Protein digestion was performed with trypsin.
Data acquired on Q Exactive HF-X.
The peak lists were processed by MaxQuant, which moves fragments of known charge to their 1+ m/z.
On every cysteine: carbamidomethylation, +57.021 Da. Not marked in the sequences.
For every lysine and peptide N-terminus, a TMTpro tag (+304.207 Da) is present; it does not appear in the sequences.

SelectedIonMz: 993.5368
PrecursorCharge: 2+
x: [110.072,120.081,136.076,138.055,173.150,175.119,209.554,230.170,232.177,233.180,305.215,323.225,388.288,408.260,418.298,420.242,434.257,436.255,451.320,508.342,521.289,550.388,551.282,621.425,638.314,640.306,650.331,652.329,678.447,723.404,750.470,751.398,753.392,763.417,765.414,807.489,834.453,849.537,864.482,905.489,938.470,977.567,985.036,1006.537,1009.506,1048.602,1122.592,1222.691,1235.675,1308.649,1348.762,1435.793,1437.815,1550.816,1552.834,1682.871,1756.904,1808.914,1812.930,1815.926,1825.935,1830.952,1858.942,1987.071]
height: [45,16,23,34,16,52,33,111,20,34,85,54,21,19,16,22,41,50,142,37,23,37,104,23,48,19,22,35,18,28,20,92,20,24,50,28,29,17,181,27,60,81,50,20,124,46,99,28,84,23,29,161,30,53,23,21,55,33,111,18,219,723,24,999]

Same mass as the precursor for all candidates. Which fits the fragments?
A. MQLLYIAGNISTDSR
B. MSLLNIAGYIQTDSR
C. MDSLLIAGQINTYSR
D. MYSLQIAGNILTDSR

Candidate C. Ion types: b and y; matched: 3 for A, 3 for B, 17 for C and 3 for D.

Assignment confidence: high
Interpreted peaks: 175.119: y1; 640.306: y5; 753.392: y6; 938.470: y8; 1009.506: y9; 1122.592: y10; 1235.675: y11; 1348.762: y12; 1435.793: y13; 1550.816: y14; 436.255: b1; 551.282: b2; 638.314: b3; 751.398: b4; 864.482: b5; 977.567: b6; 1048.602: b7; 408.260: a1; 723.404: a4; 136.076: imm. Y; 305.215: tag ion